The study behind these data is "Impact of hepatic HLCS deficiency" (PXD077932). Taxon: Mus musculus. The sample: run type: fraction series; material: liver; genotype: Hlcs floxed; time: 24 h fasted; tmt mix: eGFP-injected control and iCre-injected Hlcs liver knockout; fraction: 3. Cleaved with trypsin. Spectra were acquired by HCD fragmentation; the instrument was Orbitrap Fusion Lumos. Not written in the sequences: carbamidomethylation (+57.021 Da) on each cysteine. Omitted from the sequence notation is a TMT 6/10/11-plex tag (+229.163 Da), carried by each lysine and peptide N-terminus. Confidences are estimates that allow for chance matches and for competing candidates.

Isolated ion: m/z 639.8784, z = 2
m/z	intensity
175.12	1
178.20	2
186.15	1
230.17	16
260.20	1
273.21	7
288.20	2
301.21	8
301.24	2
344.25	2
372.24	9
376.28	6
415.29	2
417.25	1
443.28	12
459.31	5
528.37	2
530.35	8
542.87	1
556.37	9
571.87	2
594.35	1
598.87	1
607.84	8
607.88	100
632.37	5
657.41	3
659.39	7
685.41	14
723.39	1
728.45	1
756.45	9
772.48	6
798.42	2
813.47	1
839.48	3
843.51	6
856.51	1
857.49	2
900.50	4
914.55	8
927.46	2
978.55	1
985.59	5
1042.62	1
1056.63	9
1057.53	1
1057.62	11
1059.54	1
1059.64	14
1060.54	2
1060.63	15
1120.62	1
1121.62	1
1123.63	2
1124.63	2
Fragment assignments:
mz,ion
376.28,y1
594.35,y3
723.39,y4
978.55,y7
301.21,b1
372.24,b2
443.28,b3
556.37,b4
685.41,b5
756.45,b6
459.31,y2-CH4SO
530.35,y3-CH4SO
659.39,y4-CH4SO
772.48,y5-CH4SO
843.51,y6-CH4SO
914.55,y7-CH4SO
839.48,b7-CH4SO
273.21,a1
344.25,a2
415.29,a3
528.37,a4
657.41,a5
728.45,a6
607.88,precursor-CH4SO 2+
230.17,intact tag
Match: AAALEAM[Oxidation]K 99%
PTMs: oxidation on M7 | Theoretical neutral mass: 1277.7419 Da | Precursor error: +0.3 ppm | Bond coverage: 7 of 7 | Protein: Stress-induced-phosphoprotein 1 (Stip1, Q60864) | Observed mass: 1277.742 Da | Order taken from the database: none